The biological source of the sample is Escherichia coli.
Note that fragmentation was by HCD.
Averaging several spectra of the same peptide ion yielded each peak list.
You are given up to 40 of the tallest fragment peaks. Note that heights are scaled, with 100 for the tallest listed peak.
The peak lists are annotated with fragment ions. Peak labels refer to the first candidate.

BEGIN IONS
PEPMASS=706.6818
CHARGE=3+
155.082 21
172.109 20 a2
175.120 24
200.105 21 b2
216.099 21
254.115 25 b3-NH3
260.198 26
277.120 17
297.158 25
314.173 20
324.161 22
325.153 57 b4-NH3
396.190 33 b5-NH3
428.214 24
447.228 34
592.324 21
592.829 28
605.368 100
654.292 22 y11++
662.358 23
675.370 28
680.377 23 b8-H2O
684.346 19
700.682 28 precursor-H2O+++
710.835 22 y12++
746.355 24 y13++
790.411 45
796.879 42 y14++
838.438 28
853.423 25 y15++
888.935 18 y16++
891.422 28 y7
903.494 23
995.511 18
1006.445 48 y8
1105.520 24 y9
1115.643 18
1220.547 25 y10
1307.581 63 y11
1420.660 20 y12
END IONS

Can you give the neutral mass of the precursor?
M = (m/z − 1.00728) × 3 = 2117.024 Da.

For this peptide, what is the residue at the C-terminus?
Lysine, i.e. K.

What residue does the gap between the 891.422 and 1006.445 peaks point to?
The difference is 115.023, which corresponds to aspartate (D), residue mass 115.027.

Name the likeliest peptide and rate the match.
QAAAALTALSDVDNDEETRK
Match probability: 99%

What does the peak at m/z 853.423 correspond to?
Peak at m/z 853.423, assigned y15++: the last 15 residues (LTALSDVDNDEETRK), charge 2+.

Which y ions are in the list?
y7, y8, y9, y10, y11, y12, y13, y14, y15 and y16.